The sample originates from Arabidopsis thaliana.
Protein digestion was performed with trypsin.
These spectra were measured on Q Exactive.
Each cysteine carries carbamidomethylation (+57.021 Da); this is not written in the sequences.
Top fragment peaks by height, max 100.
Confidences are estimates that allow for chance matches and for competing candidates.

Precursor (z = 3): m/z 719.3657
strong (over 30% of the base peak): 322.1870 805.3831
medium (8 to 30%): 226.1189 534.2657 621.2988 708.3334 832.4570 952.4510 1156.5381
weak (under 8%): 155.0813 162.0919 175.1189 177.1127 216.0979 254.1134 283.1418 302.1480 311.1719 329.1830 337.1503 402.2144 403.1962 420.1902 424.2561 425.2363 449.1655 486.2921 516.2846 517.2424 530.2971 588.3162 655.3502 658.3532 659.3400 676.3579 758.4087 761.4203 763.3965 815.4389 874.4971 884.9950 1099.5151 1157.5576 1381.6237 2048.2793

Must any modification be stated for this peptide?
None to report.

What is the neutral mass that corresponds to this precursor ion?
Taking the proton mass 1.00728 off the m/z and then multiplying by 3 gives 2155.075 Da.

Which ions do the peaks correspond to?
155.0813 is internal GP | 175.1189 is y1 | 216.0979 is b2 | 226.1189 is internal GPA | 283.1418 is internal GPAG | 302.1480 is y5-H2O²⁺ | 311.1719 is b3-H2O | 322.1870 is y2 | 329.1830 is b3 | 403.1962 is y7²⁺ | 420.1902 is y3-NH3 | 424.2561 is b4-H2O | 425.2363 is b4-NH3 | 517.2424 is y4-NH3 | 534.2657 is y4 | 621.2988 is y5 | 658.3532 is b6-H2O | 659.3400 is b6-NH3 | 676.3579 is b6 | 708.3334 is y6 | 758.4087 is b7-NH3 | 805.3831 is y7 | 832.4570 is b8 | 952.4510 is y8 | 1099.5151 is y9 | 1156.5381 is y10

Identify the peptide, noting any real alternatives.
QSLLYAVGPAGFFPSSPDFR, very high, 99%

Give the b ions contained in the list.
b2, b3, b6 and b8.